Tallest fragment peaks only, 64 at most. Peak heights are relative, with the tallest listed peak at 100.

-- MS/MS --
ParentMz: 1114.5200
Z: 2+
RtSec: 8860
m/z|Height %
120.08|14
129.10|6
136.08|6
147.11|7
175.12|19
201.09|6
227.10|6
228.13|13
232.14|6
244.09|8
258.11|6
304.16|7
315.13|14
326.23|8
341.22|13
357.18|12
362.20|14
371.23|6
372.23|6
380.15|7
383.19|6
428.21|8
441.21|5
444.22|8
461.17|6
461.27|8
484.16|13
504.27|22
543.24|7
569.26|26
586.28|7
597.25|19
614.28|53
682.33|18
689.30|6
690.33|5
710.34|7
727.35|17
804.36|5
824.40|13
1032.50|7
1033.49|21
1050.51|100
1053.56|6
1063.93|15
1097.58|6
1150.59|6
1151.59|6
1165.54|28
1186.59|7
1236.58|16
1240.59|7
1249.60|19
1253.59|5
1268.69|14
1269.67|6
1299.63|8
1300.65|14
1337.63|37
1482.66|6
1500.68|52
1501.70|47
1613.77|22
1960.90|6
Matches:
1) ADAENLIYTADPESFEVNTK with an M+1 precursor 0.90
Mods: none | Chemical formula: C97H147N23O37 | Monoisotopic mass: 2226.0328 Da | Intensity explained: 62% | Bond coverage: 11 of 19 | From protein: Protein ECT2 (ECT2, Q9H8V3) | Protein positions: 798-817 | Species: Homo sapiens
Assignments: y1 (147.11); y3 (362.20); y4 (461.27); y7 (824.40); y9 (1050.51); y10 (1165.54); y11 (1236.58); y12 (1337.63); y13 (1500.68); y14 (1613.77); b3 (258.11); b6 (614.28); b7 (727.35); y1-H2O (129.10); y9-H2O (1032.50); y9-NH3 (1033.49); y13-H2O (1482.66); b5-NH3 (484.16); b6-NH3 (597.25); b7-NH3 (710.34); a6 (586.28); internal AE (201.09); internal PE (227.10); internal NL (228.13); internal EN (244.09); internal AEN (315.13); internal NLI (341.22); internal ENL (357.18); internal AENL (428.21); imm F (120.08); imm Y (136.08)

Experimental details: Derived from Homo sapiens. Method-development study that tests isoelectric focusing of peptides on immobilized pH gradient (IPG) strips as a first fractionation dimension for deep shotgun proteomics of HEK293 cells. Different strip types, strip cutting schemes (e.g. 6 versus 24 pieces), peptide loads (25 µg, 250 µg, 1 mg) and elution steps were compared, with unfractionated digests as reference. The sample: run type: fraction series; strain: HEK293; material: cells; dose: 250 µg peptide; fraction: 01. The digesting enzyme was trypsin. Fragmentation was carried out by HCD.